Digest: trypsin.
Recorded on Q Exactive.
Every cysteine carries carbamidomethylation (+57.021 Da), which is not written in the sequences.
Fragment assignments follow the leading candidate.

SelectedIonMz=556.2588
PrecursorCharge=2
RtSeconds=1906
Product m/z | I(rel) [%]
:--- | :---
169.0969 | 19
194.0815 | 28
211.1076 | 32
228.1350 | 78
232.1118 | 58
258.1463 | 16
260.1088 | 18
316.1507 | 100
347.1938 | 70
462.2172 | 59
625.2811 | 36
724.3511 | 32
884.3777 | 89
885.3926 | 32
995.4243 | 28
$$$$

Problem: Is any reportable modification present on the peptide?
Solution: No, none.

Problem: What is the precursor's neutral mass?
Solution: M = (m/z − 1.00728) × 2 = 1110.503 Da.

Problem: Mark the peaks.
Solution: y3 +AEK at 347.1938; y4 +D at 462.2172; y5 +Y at 625.2811; y6 +V at 724.3511; y7 +C at 884.3777; b2 +VQ at 228.1350; y2-18 at 258.1463; y8-17 at 995.4243; b2-17 at 211.1076

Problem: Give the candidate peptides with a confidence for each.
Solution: VQCVYDAEK, high, 99%

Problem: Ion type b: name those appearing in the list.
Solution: b2.

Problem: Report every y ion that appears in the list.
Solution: y3, y4, y5, y6 and y7.